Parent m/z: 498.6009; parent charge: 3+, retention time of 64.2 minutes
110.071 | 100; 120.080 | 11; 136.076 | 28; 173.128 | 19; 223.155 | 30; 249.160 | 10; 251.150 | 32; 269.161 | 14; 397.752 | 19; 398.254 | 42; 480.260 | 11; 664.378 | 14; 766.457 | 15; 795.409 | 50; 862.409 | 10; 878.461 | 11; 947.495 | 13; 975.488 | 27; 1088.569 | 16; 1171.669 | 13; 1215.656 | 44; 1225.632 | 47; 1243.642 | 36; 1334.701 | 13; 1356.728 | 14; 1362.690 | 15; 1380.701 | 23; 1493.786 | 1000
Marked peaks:
110.071	imm H
136.076	imm Y
223.155	a_2
251.150	b_2
269.161	y_2
1225.632	b_10
1243.642	y_10
1334.701	a_11
1356.728	y_11
1362.690	b_11
1493.786	p
Top hit: HLIDADRIYQHL, 0.90
Modified residues: none
Elemental formula: C67H104N20O19
Calculated monoisotopic mass: 1492.7787 Da
Precursor mass error: +1.5 ppm
Cleavages seen: 4 of 11
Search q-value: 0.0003
Protein match: Nesprin-2 (SYNE2, Q8WXH0)
Residues: 1250-1261
Taxon: Homo sapiens
Residues whose order the peaks leave open: I3-Q10

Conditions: Species sampled: Homo sapiens. The peptides under study were measured in the absence of a protease digestion step. Recorded on Orbitrap Fusion.